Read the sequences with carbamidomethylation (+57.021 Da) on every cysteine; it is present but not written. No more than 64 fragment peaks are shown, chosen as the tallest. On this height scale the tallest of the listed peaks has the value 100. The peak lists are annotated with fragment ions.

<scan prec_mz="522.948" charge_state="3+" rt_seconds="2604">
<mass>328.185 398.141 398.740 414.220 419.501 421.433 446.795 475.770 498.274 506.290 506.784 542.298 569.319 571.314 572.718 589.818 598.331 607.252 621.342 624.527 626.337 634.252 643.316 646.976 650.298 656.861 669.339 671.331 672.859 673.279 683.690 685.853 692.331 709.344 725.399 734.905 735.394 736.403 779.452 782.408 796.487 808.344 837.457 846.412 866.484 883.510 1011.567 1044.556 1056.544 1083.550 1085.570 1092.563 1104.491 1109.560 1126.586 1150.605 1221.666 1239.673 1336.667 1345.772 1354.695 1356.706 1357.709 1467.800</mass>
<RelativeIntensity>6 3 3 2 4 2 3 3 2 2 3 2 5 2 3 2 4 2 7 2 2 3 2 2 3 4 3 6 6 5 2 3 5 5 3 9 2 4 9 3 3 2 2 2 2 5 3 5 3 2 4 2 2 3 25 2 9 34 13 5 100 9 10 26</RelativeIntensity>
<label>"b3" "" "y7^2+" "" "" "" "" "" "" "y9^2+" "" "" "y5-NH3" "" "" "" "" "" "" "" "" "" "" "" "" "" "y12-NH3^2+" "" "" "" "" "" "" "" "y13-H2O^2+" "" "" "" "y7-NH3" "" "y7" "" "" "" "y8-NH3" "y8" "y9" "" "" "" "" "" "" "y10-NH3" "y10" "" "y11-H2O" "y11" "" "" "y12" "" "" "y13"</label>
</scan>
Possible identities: {"VIDIDQSPIGRTPR": 0.90}
Calculated mass: 1565.8526 Da
Cleavages seen: 7 of 13
Precursor neutral mass: 1565.822 Da
Order not shown by the fragments: P8-R14

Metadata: The peptides come from proteins digested with trypsin. Run on timsTOF Pro.